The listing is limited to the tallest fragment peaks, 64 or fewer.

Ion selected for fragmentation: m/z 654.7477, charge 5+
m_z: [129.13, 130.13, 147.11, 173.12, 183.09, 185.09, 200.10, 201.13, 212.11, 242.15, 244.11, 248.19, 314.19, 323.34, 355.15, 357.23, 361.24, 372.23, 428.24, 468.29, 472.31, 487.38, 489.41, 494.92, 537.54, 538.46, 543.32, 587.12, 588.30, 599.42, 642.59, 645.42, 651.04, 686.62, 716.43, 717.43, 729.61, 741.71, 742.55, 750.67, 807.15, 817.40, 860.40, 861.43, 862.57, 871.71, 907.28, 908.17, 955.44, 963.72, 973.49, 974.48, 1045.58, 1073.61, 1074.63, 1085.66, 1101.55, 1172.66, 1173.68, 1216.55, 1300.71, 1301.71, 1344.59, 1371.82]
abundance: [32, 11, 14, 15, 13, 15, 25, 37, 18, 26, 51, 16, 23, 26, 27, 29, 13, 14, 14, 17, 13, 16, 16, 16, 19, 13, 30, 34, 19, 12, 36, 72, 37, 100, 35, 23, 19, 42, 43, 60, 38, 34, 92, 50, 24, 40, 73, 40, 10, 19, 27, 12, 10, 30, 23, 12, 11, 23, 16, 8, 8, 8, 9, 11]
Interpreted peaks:
ion	m/z
y1-H2O	129.13
y1	147.11
b2	242.15
y2	248.19
b3	357.23
y3	361.24
y4-NH3	472.31
b9^2+	487.38
y4	489.41
y9^2+	537.54
b5	543.32
y10^2+	587.12
y12^2+	686.62
y6	716.43
b13^2+	729.61
y13^2+	750.67
y14^2+	807.15
b8	860.40
b8 M+1	861.43
y15^2+	871.71
y16^2+	907.28
b9-H2O	955.44
y17^2+	963.72
b9	973.49
b9 M+1	974.48
y9	1073.61
y9 M+1	1074.63
b10	1101.55
y10	1172.66
y10 M+1	1173.68
b11	1216.55
y11	1300.71
y11 M+1	1301.71
b12	1344.59
y12	1371.82
Sequences that fit:
1. KLDGETTDLQDQIAELQAQVDELKVQLTK (confidence 99%)
Mods: none
Theoretical neutral mass: 3268.7038 Da
Error: -0.5 ppm
Explained intensity: 57%
Cleavages seen: 21 of 28
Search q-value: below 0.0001
From protein: Myosin-10 (Myh10, Q61879)
Location: 1059-1087
Neutral mass: 3268.702 Da

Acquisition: Sample organism: Mus musculus. Recorded for this sample: strain: TX1072 female embryonic stem cell line or derived clone; material: embryonic stem cell nuclear extract; extract: anti-FLAG immunoprecipitation, on-bead digest. enzyme=trypsin. The spectra come from Orbitrap Fusion, and fragmentation was by HCD. Fragment tolerance: 0.5 m/z.